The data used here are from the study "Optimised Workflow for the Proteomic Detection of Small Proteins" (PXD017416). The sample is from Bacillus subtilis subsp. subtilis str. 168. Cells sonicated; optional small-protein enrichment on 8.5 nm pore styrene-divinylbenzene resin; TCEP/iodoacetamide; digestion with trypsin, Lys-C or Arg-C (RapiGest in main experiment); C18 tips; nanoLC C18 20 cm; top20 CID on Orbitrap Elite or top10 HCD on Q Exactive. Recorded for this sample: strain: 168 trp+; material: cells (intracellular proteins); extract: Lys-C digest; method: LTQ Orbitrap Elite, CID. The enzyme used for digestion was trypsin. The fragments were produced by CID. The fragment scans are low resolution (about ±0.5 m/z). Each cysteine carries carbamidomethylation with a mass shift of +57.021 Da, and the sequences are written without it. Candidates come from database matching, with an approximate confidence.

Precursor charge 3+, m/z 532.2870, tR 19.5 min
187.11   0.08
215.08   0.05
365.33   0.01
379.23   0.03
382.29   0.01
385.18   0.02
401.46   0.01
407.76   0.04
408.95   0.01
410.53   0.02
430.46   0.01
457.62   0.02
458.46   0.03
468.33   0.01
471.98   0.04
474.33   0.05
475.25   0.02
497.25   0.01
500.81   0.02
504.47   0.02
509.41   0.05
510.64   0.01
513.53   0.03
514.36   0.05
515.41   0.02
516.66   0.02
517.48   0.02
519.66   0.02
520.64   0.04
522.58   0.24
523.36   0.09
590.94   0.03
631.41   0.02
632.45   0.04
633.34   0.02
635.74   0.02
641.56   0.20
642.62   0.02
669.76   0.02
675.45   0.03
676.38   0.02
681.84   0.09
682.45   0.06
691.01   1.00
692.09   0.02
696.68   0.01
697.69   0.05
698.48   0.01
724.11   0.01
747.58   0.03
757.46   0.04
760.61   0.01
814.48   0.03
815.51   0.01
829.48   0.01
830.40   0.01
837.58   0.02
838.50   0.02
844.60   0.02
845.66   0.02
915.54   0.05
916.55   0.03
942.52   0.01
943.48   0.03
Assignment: TLVTHQTGPDGQ[Deamidated]VIK
Match confidence: 90%
Not ruled out: none close
Modifications: deamidation on Q12 | Calculated monoisotopic mass: 1593.8362 Da | Matched intensity: 63% | Bonds covered: 8 of 14 | Neutral mass: 1593.839 Da
Fragment assignments: 187.11: a2; 215.08: b2; 379.23: y7^2; 407.76: y8^2; 458.46: y9^2; 522.58: y10^2; 590.94: y11^2; 641.56: y12^2; 681.84: y13-H2O^2; 691.01: y13^2; 747.58: y14^2; 757.46: y7; 814.48: y8; 815.51: y8 M+1; 915.54: y9; 916.55: y9 M+1